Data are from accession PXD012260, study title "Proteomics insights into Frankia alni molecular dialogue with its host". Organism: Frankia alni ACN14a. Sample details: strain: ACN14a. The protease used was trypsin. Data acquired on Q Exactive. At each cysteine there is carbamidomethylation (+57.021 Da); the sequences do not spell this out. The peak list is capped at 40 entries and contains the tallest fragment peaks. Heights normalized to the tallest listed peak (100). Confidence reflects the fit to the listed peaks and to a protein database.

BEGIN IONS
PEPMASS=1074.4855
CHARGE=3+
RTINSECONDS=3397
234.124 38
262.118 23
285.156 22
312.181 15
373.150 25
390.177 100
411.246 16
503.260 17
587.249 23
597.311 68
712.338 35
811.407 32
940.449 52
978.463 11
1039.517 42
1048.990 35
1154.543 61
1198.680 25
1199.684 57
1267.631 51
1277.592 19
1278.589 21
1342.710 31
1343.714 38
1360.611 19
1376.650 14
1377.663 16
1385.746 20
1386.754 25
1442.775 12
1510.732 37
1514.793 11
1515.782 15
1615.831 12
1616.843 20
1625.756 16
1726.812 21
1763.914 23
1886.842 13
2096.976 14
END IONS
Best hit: NFQISQYDEPLCTDGWLDVEVDGEVHR
Chance of being right: 0.99
Mods: only the fixed ones; Chemical formula: C140H205N37O49S; Mass error: -1.9 ppm; Intensity explained: 64%; Bonds covered: 17 of 26; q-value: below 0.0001; Protein's organism: Frankia alni; Precursor neutral mass: 3220.435 Da; Order not fixed by the main ion series: N1-F2, S5-E9, P10-L11, G15-W16, G23-E24, H26-R27
Fragment assignments: a2 = 234.124; b2 = 262.118; y2 = 312.181; b3-NH3 = 373.150; b3 = 390.177; y3 = 411.246; b4 = 503.260; int. PLCTD = 587.249; y5 = 597.311; y6 = 712.338; y7 = 811.407; y8 = 940.449; y9 = 1039.517; y18 2+ = 1048.990; y10 = 1154.543; y11 = 1267.631; y13 = 1510.732; y14 = 1625.756; y15 = 1726.812; y16 = 1886.842; y18 = 2096.976